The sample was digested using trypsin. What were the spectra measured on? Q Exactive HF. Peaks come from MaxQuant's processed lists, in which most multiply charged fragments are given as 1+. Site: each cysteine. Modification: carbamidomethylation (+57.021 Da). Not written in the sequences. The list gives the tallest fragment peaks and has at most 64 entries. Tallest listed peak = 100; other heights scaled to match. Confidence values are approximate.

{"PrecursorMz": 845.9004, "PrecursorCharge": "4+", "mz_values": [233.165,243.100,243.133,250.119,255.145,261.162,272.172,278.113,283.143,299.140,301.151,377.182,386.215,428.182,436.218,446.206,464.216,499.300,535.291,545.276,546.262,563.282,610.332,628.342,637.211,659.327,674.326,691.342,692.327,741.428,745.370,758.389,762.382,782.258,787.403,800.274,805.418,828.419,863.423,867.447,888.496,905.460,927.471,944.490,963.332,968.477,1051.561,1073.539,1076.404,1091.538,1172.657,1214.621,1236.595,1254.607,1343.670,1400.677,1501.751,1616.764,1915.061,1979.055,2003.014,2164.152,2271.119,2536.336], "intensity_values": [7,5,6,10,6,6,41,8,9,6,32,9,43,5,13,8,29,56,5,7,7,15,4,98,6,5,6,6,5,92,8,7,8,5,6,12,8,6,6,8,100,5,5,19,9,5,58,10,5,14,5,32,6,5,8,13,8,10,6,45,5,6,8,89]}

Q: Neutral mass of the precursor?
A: By the relation M = (m/z − 1.00728) × 4, M is 3379.572 Da.

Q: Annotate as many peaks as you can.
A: 272.172 [y2], 386.215 [y3], 499.300 [y4], 628.342 [y5], 741.428 [y6], 888.496 [y7], 1051.561 [y8], 1214.621 [y9], 1343.670 [y10], 1400.677 [y11], 1616.764 [y13], 301.151 [b3], 464.216 [b4], 563.282 [b5], 691.342 [b7], 762.382 [b8], 863.423 [b9], 1091.538 [b11], 1254.607 [b12], 255.145 [y2-17], 610.332 [y5-18], 692.327 [y11-17(2+)], 283.143 [b3-18], 446.206 [b4-18], 545.276 [b5-18], 546.262 [b5-17], 944.490 [b10-18], 1073.539 [b11-18], 1236.595 [b12-18], 436.218 [a4], 535.291 [a5], 233.165 [internal FL-28], 243.133 [internal LE], 250.119 [internal NY-28], 261.162 [internal FL], 278.113 [internal NY], 377.182 [internal VNY]

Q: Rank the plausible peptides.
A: SVNYVGAATVEYLYSM[Oxidation]DTGEYYFLELNPR
Probability: 0.99